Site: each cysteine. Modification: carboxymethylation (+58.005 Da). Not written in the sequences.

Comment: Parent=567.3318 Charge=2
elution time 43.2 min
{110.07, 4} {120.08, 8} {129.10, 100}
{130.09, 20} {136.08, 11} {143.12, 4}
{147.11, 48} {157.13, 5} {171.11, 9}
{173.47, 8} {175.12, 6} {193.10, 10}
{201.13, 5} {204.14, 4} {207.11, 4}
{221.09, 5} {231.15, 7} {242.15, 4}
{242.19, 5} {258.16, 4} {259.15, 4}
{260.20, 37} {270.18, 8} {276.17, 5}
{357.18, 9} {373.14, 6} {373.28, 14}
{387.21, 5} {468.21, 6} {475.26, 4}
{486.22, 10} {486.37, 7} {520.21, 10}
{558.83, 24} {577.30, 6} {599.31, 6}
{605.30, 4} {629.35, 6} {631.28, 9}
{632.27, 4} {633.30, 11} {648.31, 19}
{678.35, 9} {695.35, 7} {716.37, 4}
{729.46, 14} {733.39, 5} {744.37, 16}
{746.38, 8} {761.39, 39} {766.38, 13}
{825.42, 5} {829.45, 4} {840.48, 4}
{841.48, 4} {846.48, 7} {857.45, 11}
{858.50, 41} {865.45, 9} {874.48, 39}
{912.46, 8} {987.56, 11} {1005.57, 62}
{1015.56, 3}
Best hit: KFENEIILK (confidence 0.99)
PTMs: none
Calculated monoisotopic mass: 1132.6492 Da
Share of listed intensity explained: 74%
Bonds covered: 7 of 8
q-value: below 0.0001
Species: Mus musculus
Precursor neutral mass: 1132.649 Da
Annotation: 120.08 is F immonium, 129.10 is y1-H2O, 130.09 is y1-NH3, 147.11 is y1, 242.19 is y2-H2O, 258.16 is b2-H2O, 259.15 is b2-NH3, 260.20 is y2, 276.17 is b2, 357.18 is int(NEI), 373.14 is int(ENE), 373.28 is y3, 387.21 is b3-H2O, 486.22 is int(ENEI), 486.37 is y4, 520.21 is int(FENE), 558.83 is prec-NH3(2+), 631.28 is b5-NH3, 648.31 is b5, 729.46 is y6, 733.39 is a6, 744.37 is b6-NH3, 761.39 is b6, 840.48 is y7-H2O, 841.48 is y7-NH3, 846.48 is a7, 857.45 is b7-NH3, 858.50 is y7, 874.48 is b7, 987.56 is b8, 1005.57 is y8

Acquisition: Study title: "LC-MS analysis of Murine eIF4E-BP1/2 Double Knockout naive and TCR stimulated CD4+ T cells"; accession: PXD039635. The analysed material came from Mus musculus. Proteomes of naive CD4+ T cells from eIF4E-BP1/2 double knockout and wild type mice are compared before and after 48 h TCR stimulation. The design tests the effect of loss of the eIF4E-binding proteins and of T cell stimulation. Experimental condition: material: CD4+ T cells. Protein cleavage by trypsin. The mass spectrometer was Orbitrap Fusion.